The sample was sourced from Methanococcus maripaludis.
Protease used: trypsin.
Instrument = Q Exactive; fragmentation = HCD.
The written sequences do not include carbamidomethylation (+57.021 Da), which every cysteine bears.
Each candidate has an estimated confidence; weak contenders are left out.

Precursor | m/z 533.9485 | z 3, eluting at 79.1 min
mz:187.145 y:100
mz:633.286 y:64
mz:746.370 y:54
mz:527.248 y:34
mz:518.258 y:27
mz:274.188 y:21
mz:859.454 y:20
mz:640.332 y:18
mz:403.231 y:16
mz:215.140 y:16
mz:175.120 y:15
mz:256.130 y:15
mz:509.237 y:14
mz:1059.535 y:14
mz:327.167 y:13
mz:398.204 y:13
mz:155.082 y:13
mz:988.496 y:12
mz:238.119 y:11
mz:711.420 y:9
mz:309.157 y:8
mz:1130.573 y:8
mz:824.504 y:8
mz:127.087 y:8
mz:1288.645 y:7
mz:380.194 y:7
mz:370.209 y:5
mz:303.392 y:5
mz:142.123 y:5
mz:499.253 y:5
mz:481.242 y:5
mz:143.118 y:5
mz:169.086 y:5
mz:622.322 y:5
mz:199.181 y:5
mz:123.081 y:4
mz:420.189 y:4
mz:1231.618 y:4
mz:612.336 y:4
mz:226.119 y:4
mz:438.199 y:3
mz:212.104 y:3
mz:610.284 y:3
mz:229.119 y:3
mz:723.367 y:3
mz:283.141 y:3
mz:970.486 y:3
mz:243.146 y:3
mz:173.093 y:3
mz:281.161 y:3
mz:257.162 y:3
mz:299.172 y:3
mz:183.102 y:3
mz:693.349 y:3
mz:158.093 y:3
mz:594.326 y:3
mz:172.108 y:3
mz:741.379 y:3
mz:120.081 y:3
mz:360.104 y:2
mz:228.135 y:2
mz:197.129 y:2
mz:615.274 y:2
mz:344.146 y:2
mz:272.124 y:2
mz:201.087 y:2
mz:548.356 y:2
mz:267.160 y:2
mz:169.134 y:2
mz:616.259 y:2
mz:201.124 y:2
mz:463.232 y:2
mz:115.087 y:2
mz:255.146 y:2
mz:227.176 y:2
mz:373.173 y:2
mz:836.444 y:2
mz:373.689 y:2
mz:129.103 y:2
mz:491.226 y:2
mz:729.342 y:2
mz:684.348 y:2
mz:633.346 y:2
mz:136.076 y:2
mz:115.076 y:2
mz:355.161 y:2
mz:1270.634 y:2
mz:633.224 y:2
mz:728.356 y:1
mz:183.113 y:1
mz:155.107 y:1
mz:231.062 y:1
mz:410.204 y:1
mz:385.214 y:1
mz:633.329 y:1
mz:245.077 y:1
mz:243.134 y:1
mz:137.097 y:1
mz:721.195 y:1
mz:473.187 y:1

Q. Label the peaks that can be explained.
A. 175.120 = y1 | 274.188 = y2 | 403.231 = y3 | 518.258 = y4 | 633.286 = y5 | 746.370 = y6 | 373.689 = y6++ | 859.454 = y7 | 988.496 = y8 | 1059.535 = y9 | 1130.573 = y10 | 1231.618 = y11 | 1288.645 = y12 | 693.349 = y13++ | 215.140 = b2 | 612.336 = b7 | 741.379 = b8 | 158.093 = y1-NH3 | 257.162 = y2-NH3 | 615.274 = y5-H2O | 616.259 = y5-NH3 | 728.356 = y6-H2O | 729.342 = y6-NH3 | 970.486 = y8-H2O | 1270.634 = y12-H2O | 684.348 = y13-H2O++ | 197.129 = b2-H2O | 594.326 = b7-H2O | 723.367 = b8-H2O | 187.145 = a2 | 127.087 = internal-PG-CO | 155.082 = internal-PG | 173.093 = internal-TA | 199.181 = internal-IL-CO | 201.087 = internal-AE | 201.124 = internal-LD-CO | 227.176 = internal-IL | 229.119 = internal-LD | 231.062 = internal-DD | 238.119 = internal-PGT-H2O | 243.134 = internal-EI | 245.077 = internal-DE | 256.130 = internal-PGT | 272.124 = internal-AAE | 327.167 = internal-PGTA | 344.146 = internal-LDD | 360.104 = internal-DDE | 373.173 = internal-TAAE | 398.204 = internal-PGTAA | 473.187 = internal-LDDE | 527.248 = internal-PGTAAE

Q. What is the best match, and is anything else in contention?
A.
  TIPGTAAEILDDEVR	0.99

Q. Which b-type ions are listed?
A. b2, b7 and b8.

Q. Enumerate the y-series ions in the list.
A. y1, y2, y3, y4, y5, y6, y7, y8, y9, y10, y11, y12 and y13.

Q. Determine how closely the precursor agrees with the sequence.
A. m/z (calc) = 533.9457; error = +5.3 ppm.

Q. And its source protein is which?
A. 5-amino-6-(D-ribitylamino)uracil--L-tyrosine 4-hydroxyphenyl transferase 2 (cofH2, Q6M160), residues 167 to 181.